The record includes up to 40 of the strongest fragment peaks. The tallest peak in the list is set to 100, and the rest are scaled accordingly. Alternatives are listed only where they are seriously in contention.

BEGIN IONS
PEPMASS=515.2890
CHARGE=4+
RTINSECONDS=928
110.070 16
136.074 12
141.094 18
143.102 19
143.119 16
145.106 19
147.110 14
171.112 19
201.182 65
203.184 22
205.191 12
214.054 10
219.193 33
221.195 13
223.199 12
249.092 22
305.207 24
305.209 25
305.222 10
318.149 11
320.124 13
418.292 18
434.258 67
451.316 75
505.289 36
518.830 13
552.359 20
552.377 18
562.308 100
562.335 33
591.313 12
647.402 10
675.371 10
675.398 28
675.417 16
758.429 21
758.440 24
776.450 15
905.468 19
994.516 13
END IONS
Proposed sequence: [+304.2054]-EAGITM[+15.9949]AVVADQTK[+304.2054]
Assignment confidence: 99%
Modifications: an iTRAQ 8-plex tag on the N-terminus, oxidation on M6 and an iTRAQ 8-plex tag on K14; Molecular formula: C74[13C]14H152N22[15N]2O29S; Calculated mass: 2057.1288 Da; Share of listed intensity explained: 54%; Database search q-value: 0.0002; Neutral mass: 2057.127 Da; Order not shown by the fragments: M6-A7, V8-Q12
Ions assigned: internal GI-CO 143.12 | internal GI 171.11 | internal TM[+15.9949] 249.09 | tag ion 305.21 | internal M[+15.9949]AV 318.15 | internal TM[+15.9949]A 320.12 | b1 434.26 | y1 451.32 | b2 505.29 | y2 552.36 | b3 562.31 | a4 647.40 | b4 675.40 | b5-H2O 758.44 | b5 776.45 | b6-H2O 905.47 | b7 994.52

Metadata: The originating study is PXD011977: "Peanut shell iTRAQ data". Species sampled: Arachis hypogaea. Conditions of this sample: run type: fraction series; material: shell; extract: high-pH reversed-phase peptide fraction; itraq channels: mixed treatment conditions. The proteins had been digested by trypsin. Acquisition instrument: TripleTOF 5600.